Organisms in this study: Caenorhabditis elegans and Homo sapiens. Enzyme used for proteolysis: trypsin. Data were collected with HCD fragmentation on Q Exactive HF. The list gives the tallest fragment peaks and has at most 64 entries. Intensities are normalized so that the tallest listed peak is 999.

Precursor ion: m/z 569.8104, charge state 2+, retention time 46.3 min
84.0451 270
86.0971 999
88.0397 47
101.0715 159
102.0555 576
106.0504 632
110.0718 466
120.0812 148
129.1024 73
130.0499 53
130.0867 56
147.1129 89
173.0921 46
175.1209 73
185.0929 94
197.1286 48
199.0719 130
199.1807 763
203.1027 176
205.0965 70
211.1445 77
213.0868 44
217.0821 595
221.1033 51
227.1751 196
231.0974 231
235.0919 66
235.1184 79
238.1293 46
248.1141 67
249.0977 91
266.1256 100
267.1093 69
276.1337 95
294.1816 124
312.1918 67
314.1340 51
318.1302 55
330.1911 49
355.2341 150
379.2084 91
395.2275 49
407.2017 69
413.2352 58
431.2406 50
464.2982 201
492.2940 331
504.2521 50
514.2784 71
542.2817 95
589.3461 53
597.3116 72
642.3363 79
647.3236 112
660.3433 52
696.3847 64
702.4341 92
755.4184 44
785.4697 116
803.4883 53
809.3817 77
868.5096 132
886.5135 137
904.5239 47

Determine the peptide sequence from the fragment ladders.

The precursor's neutral mass is 1137.606 Da, given m/z 569.8104 and charge 2+.

Starting from water plus a proton (19.018), the y series reads from the C-terminus:
y1 106.0504: +87.0326 = S
y2 235.0919: +129.0415 = E
y ion 647.3236: +412.2317 = a stretch of undetermined residues
Intact peptide (MH+) less the final y ion: 491.29 = a stretch of undetermined residues

b ladder, read from the N-terminal end, beginning with a proton (1.007):
b2 227.1751: +226.1678 = tentatively L/I + L/I
b3 355.2341: +128.0590 = Q
b4 492.2940: +137.0599 = H
b5 589.3461: +97.0521 = P
b6 702.4341: +113.0880 = L/I
b7 803.4883: +101.0542 = T
b8 904.5239: +101.0356 = T
MH+ less water exceeds the last b ion by 216.08, corresponding to a gap consistent with D + T, or E + S

Together the steps give [226.1678]QHPLTTES, with each open stretch written as its mass. L stands for leucine or isoleucine, which have the same mass.

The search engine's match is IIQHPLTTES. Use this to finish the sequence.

226.1678 Da is II, whose residues add up to 226.168.
Peptide mass: 1137.603 Da (calculated).

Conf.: 99%
Ions assigned: immonium E-H2O = 84.0451, immonium L/I = 86.0971, y1-H2O = 88.0397, immonium Q = 101.0715, immonium E = 102.0555, y1 = 106.0504, immonium H = 110.0718, internal TT-H2O = 185.0929, a2 = 199.1807, internal TT = 203.1027, internal PL = 211.1445, internal TE-H2O = 213.0868, y2-H2O = 217.0821, b2 = 227.1751, internal TE = 231.0974, y2 = 235.0919, internal HP = 235.1184, internal QH-CO = 238.1293, internal QH = 266.1256, internal PLT-H2O = 294.1816, internal PLT = 312.1918, y3-H2O = 318.1302, b3 = 355.2341, internal IQH = 379.2084, a4 = 464.2982, b4 = 492.2940, internal PLTTE = 542.2817, b5 = 589.3461, y6 = 647.3236, b6 = 702.4341, b7-H2O = 785.4697, b7 = 803.4883, b8-H2O = 886.5135, b8 = 904.5239